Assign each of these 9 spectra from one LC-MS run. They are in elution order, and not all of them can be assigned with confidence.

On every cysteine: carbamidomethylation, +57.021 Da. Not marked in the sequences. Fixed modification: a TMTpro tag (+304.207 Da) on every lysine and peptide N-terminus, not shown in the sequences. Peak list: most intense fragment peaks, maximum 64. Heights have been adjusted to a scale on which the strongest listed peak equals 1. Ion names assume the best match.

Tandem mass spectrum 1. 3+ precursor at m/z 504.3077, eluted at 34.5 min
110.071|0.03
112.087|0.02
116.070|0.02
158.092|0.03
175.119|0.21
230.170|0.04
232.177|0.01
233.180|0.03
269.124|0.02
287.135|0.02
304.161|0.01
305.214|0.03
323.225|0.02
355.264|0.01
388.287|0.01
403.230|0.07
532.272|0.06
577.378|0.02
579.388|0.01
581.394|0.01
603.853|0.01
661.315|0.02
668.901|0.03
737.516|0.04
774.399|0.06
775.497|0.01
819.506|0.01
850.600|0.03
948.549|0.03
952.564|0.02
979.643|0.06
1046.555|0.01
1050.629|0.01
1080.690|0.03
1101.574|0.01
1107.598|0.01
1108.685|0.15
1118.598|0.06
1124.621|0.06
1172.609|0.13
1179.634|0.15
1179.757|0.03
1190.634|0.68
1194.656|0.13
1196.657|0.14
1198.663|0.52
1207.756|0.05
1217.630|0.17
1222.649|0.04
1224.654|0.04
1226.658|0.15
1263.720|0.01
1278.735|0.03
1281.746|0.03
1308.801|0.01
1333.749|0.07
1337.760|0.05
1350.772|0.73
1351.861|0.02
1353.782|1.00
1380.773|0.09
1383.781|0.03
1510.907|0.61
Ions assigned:
175.119 y1
304.161 y2
403.230 y3
532.272 y4
661.315 y5
774.399 y6
737.516 b1
850.600 b2
979.643 b3
1108.685 b4
1207.756 b5
668.901 b6²⁺
158.092 y1-NH3
287.135 y2-NH3
1080.690 a4
1179.757 a5
1510.907 p
112.087 imm R-NH3
305.214 cleaved tag
Putative peptide: KLEEVER (90%)
Molecular formula: C54[13C]14H117N13[15N]4O20
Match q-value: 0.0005
Protein match: Eukaryotic translation initiation factor 3 subunit A (Eif3a, Q1JU68)
Order taken from the database: none

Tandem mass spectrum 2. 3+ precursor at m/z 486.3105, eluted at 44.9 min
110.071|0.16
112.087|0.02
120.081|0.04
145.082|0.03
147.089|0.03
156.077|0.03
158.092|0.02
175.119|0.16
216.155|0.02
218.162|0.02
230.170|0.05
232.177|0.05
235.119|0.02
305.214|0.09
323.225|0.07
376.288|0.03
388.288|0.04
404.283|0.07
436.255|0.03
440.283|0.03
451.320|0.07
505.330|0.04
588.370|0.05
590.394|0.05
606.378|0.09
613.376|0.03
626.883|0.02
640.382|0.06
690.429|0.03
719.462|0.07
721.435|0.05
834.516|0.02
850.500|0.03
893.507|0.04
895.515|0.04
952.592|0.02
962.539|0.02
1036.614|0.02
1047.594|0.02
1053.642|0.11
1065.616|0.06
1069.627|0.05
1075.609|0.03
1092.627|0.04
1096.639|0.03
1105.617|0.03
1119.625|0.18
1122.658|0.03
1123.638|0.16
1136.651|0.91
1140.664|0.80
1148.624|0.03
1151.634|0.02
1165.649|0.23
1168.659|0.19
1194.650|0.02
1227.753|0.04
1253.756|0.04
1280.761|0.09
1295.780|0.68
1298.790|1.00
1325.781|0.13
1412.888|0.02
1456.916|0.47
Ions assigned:
175.119 y1
952.592 y5
1053.642 y6
404.283 b1
505.330 b2
606.378 b3
719.462 b4
850.500 b5
158.092 y1-NH3
590.394 y2-NH3
721.435 y3-NH3
834.516 y4-NH3
1036.614 y6-NH3
588.370 b3-H2O
376.288 a1
1456.916 p
112.087 imm R-NH3
305.214 cleaved tag
Putative peptide: VTTLMKR (90%)
Molecular formula: C52[13C]14H119N13[15N]4O16S
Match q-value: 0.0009
Protein match: CaM kinase-like vesicle-associated protein (Camkv, Q63092)
Order taken from the database: none

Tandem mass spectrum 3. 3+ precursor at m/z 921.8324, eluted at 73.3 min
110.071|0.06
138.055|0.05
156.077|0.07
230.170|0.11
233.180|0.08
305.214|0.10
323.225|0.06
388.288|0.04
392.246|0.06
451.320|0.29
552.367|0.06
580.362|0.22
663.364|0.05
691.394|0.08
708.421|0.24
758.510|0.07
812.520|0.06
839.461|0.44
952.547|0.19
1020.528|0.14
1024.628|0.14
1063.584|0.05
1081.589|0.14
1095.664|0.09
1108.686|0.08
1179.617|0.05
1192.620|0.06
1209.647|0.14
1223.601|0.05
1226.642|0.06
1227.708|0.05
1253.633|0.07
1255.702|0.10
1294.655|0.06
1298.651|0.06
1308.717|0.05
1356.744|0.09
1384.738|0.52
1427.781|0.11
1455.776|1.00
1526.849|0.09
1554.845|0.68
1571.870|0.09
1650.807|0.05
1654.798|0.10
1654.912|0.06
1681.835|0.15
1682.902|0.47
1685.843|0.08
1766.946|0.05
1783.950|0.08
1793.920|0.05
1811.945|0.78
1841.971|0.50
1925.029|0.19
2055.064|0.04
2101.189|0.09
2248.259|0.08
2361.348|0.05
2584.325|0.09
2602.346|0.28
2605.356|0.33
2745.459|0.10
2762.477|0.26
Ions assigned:
451.320 y1
580.362 y2
708.421 y3
839.461 y4
952.547 y5
1081.589 y6
1209.647 y7
1308.717 y8
392.246 b1
1024.628 b4
1095.664 b5
1255.702 b6
1384.738 b7
1455.776 b8
1554.845 b9
1682.902 b10
1811.945 b11
1925.029 b12
691.394 y3-NH3
1063.584 y6-H2O
1192.620 y7-NH3
1650.807 y11-H2O
1793.920 b11-H2O
1227.708 a6
1356.744 a7
1427.781 a8
1526.849 a9
1654.912 a10
1783.950 a11
305.214 cleaved tag
Putative peptide: SKAEACEAVQEIMQEK (99%)
Molecular formula: C99[13C]21H202N24[15N]6O38S2
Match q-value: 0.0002
Protein match: Trifunctional purine biosynthetic protein adenosine-3 (Gart, A6JLG8)
Order taken from the database: K2-E4

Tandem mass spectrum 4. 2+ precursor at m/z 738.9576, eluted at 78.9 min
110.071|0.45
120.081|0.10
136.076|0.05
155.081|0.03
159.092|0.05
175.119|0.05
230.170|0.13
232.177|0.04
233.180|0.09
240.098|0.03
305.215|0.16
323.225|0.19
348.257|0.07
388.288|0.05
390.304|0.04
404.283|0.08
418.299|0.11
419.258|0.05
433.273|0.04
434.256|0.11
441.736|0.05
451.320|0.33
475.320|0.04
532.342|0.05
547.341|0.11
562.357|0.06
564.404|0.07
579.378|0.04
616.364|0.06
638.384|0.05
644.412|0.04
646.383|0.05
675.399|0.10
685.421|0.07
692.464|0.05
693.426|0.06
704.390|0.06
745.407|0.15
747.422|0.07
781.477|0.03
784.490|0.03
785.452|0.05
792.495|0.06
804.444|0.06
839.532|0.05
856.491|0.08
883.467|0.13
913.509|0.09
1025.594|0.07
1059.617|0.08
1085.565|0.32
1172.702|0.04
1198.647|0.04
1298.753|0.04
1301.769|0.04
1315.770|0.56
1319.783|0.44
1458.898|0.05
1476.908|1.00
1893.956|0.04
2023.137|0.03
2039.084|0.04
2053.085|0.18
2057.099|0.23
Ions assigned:
451.320 y1
564.404 y2
692.464 y3
839.532 y4
1059.617 y6
418.299 b1
475.320 b2
638.384 b3
785.452 b4
913.509 b5
390.304 a1
1476.908 p
120.081 imm F
136.076 imm Y
305.215 cleaved tag
Putative peptide: LGYFQLK (80%) / none of these (20%)

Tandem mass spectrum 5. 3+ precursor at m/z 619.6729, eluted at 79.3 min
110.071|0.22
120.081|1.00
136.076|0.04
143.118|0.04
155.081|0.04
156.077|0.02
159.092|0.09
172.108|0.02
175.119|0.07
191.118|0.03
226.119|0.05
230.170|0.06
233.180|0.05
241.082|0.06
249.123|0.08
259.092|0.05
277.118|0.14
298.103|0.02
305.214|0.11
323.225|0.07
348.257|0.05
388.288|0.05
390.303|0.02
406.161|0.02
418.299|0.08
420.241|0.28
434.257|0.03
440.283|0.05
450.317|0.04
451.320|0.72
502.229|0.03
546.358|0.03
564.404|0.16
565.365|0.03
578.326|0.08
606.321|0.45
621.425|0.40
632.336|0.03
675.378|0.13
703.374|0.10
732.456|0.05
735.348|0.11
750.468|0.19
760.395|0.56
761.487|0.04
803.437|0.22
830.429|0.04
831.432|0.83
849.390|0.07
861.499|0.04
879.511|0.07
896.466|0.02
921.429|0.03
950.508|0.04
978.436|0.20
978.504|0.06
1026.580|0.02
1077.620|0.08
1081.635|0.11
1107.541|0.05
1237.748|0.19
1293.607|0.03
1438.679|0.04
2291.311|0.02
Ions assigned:
451.320 y1
564.404 y2
621.425 y3
750.468 y4
879.511 y5
1026.580 y6
420.241 b1
606.321 b2
703.374 b3
760.395 b4
831.432 b5
978.504 b6
1107.541 b7
1293.607 b9
732.456 y4-H2O
861.499 y5-H2O
578.326 a2
675.378 a3
803.437 a5
950.508 a6
155.081 int PG
226.119 int PGA
241.082 int EE-H2O
249.123 int FE-CO
259.092 int EE
277.118 int FE
406.161 int FEE
502.229 int PGAFE
120.081 imm F
159.092 imm W
305.214 cleaved tag
Putative peptide: DWPGAFEEGLK (99%)
Molecular formula: C74[13C]14H131N15[15N]4O24
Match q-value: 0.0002
Order taken from the database: none

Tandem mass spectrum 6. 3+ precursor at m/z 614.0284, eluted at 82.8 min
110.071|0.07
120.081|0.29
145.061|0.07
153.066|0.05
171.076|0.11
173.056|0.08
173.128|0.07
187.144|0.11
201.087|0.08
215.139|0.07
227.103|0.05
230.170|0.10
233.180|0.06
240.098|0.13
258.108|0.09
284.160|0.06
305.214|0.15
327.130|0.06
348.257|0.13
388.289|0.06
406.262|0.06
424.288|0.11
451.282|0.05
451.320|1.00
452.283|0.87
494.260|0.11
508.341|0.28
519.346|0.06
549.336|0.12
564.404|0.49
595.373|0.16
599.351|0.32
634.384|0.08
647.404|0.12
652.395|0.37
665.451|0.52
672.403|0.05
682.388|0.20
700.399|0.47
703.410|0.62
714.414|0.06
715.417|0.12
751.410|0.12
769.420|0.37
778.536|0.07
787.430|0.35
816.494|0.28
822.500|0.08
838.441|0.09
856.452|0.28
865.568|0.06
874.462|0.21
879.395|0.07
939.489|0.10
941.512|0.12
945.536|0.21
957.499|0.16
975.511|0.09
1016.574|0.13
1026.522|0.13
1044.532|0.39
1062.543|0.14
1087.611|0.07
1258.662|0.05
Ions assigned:
451.320 y1
564.404 y2
665.451 y3
778.536 y4
865.568 y5
452.283 b1
599.351 b2
700.399 b3
787.430 b4
874.462 b5
975.511 b6
1062.543 b7
682.388 b3-H2O
769.420 b4-H2O
856.452 b5-H2O
957.499 b6-H2O
1044.532 b7-H2O
1258.662 b9-H2O
424.288 a1
672.403 a3
187.144 int LT-CO
215.139 int LT
120.081 imm F
305.214 cleaved tag
Putative peptide: FFTSSTSLTLK (99%)
Molecular formula: C73[13C]14H140N14[15N]4O24
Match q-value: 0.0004
Protein match: Nuclear pore complex protein Nup88 (Nup88, O08658)
Order taken from the database: none
Looks chimeric with: FPPGLEAAEQSAEGLGSGK/4 at m/z 614.08, with y2 508.341, b2 549.336, y3 595.373, y4 652.395, b4 703.410, b5 816.494, y6 822.500, b6 945.536, b7 1016.574, b8 1087.611

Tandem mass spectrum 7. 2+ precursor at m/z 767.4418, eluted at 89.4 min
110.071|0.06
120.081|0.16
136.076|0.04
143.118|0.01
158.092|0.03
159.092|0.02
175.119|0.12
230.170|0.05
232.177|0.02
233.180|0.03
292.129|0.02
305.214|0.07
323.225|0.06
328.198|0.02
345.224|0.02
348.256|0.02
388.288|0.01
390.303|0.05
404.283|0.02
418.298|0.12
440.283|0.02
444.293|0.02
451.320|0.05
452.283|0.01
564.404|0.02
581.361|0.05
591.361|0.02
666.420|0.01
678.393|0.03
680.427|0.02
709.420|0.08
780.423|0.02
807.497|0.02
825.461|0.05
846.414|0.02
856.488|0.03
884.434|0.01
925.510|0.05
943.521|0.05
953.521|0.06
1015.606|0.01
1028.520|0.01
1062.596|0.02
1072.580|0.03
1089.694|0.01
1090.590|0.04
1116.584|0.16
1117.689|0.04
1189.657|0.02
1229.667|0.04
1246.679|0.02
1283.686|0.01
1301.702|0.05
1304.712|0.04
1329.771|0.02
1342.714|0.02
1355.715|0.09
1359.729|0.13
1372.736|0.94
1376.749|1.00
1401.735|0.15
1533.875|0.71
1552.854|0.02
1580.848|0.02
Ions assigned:
175.119 y1
345.224 y3
444.293 y4
591.361 y5
678.393 y6
825.461 y7
953.521 y8
1116.584 y9
418.298 b1
581.361 b2
709.420 b3
856.488 b4
943.521 b5
1090.590 b6
1189.657 b7
1246.679 b8
158.092 y1-NH3
328.198 y3-NH3
925.510 b5-H2O
1072.580 b6-H2O
390.303 a1
1062.596 a6
1533.875 p
120.081 imm F
136.076 imm Y
305.214 cleaved tag
Putative peptide: LYQFSFVGLR (99%)
Molecular formula: C68[13C]7H113N15[15N]2O17
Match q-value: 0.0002
Protein match: Gamma-aminobutyric acid receptor subunit gamma-2 (Gabrg2, P18508)
Order taken from the database: none

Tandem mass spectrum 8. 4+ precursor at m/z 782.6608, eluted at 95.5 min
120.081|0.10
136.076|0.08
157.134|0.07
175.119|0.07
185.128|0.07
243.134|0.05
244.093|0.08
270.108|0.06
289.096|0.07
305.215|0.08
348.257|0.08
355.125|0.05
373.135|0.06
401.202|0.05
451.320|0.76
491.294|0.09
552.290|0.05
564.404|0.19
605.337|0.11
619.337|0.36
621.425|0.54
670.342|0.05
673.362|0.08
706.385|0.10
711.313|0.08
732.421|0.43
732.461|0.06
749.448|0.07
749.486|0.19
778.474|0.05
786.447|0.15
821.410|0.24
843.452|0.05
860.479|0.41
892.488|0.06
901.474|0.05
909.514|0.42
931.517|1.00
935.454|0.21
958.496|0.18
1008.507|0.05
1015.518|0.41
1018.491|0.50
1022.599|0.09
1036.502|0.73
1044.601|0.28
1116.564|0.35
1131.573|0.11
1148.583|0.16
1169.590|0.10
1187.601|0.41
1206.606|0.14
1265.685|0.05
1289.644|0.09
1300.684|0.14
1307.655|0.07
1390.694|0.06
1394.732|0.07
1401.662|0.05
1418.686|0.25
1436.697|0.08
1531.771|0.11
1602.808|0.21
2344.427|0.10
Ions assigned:
451.320 y1
564.404 y2
621.425 y3
749.486 y4
909.514 y5
1022.599 y6
1265.685 y8
1394.732 y9
491.294 b1
605.337 b2
706.385 b3
821.410 b4
935.454 b5
1036.502 b6
1206.606 b8
1307.655 b9
1436.697 b10
732.461 y4-NH3
892.488 y5-NH3
1018.491 b6-H2O
1131.573 b7-H2O
1289.644 b9-H2O
1418.686 b10-H2O
1531.771 b11-H2O
1602.808 b12-H2O
1008.507 a6
157.134 int IA-CO
185.128 int IA
243.134 int EI
244.093 int DQ
289.096 int CQ
355.125 int EDQ-H2O
373.135 int EDQ
401.202 int LGTE
305.215 cleaved tag
Putative peptide: WNTDNTLGTEIAIEDQICQGLK (99%)
Molecular formula: C123[13C]14H221N31[15N]4O45S
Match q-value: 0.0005
Protein match: Non-selective voltage-gated ion channel VDAC2 (Vdac2, P81155)
Order taken from the database: L7-G8, I11-I13, D15-Q16

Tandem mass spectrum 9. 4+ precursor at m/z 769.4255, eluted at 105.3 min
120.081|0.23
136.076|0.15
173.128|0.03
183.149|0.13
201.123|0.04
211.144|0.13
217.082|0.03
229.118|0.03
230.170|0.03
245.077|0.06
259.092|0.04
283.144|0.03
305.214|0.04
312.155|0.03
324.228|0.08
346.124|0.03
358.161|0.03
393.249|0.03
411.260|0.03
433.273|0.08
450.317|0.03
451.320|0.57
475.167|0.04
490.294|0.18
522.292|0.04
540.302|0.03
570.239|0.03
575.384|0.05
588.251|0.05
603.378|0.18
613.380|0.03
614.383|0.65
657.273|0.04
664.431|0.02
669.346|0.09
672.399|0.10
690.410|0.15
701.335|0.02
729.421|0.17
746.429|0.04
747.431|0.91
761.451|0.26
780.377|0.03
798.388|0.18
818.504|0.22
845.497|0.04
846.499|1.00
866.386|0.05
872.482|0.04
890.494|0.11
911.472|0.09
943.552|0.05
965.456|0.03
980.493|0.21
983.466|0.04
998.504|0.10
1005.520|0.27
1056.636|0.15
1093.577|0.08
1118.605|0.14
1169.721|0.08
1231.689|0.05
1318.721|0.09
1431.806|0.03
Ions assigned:
451.320 y1
614.383 y2
761.451 y3
890.494 y4
1005.520 y5
1118.605 y6
1231.689 y7
1318.721 y8
1431.806 y9
433.273 b1
490.294 b2
603.378 b3
690.410 b4
747.431 b5
846.499 b6
943.552 b7
1056.636 b8
1169.721 b9
872.482 y4-H2O
672.399 b4-H2O
729.421 b5-H2O
575.384 a3
818.504 a6
173.128 int LS-CO
183.149 int PI-CO
201.123 int LS
211.144 int PI
217.082 int SE
229.118 int LD
245.077 int DE
259.092 int EE
324.228 int PIL
346.124 int SEE
358.161 int LDE
411.260 int PILS
475.167 int SEEE
540.302 int PILSE
669.346 int PILSEE
120.081 imm F
136.076 imm Y
305.214 cleaved tag
Putative peptide: QGLSGVPILSEEELSLLDEFYK (99%)
Molecular formula: C128[13C]14H226N26[15N]4O44
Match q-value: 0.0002
Order taken from the database: S10-E13

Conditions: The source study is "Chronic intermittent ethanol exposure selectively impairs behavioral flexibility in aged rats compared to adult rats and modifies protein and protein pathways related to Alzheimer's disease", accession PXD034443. The biological material was derived from Rattus norvegicus. enzyme=trypsin. Instrument | Q Exactive HF.